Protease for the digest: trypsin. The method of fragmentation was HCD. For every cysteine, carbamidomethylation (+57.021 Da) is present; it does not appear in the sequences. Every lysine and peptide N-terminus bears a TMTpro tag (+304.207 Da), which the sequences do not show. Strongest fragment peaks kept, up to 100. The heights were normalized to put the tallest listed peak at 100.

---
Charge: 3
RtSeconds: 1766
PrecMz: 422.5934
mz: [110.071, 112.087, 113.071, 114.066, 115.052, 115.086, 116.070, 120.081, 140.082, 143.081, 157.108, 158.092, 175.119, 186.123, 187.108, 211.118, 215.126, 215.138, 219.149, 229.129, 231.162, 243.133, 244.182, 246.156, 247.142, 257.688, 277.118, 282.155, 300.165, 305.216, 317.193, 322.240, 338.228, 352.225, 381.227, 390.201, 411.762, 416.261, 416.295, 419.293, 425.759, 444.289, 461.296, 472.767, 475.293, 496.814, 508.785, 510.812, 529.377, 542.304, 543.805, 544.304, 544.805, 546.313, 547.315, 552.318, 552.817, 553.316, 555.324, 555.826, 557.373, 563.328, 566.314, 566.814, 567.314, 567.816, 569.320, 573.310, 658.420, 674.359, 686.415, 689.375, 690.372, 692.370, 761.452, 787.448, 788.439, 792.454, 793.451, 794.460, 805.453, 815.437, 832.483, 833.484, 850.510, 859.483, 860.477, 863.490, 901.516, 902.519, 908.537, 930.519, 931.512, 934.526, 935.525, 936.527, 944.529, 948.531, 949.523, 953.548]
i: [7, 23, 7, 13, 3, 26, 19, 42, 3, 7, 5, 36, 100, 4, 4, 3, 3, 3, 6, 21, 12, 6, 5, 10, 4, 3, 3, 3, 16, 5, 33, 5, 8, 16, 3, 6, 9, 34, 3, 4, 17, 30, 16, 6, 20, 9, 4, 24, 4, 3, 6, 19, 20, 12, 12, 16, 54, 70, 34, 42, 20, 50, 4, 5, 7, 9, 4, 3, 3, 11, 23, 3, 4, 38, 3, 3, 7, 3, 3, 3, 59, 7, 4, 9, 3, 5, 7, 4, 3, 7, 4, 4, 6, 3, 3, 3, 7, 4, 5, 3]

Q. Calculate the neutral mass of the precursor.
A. The calculation (m/z − 1.00728) × 3 returns 1264.758 Da.

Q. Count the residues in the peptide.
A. Peptide length = 8 residues.

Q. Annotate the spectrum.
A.
y1 +R: 175.119
y2 +A: 246.156
y3 +A: 317.193
y4 +V: 416.261
y5 +F: 563.328
y6 +E: 692.370
y7 +L: 805.453
b1++ +R: 231.162
b3++ +LE: 352.225
b4 +F: 850.510
b4++: 425.759
b5++ +V: 475.293
b6++ +A: 510.812
y1-H2O: 157.108
y1-NH3: 158.092
y2-NH3: 229.129
y3-NH3: 300.165
y6-H2O: 674.359
y7-H2O: 787.448
b2-NH3: 557.373
b3-NH3: 686.415
b4-NH3: 833.484
int(AA-CO): 115.086
int(AA): 143.081
int(LE-CO): 215.138
int(FV-CO): 219.149
int(LE): 243.133
int(FV): 247.142
int(EF): 277.118
int(LEF): 390.201
immonium R-NH3: 112.087
immonium F: 120.081
tag ion: 305.216

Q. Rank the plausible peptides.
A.
1. RLEFVAAR	0.99

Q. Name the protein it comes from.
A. Poliovirus receptor (PVR, P15151), residues 91 to 98.

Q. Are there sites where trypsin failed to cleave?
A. Yes, 1; the enzyme did not cut after R1.

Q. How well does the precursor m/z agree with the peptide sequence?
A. Theoretical m/z = 422.5932, thus error = +0.6 ppm.

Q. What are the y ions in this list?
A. y1, y2, y3, y4, y5, y6 and y7.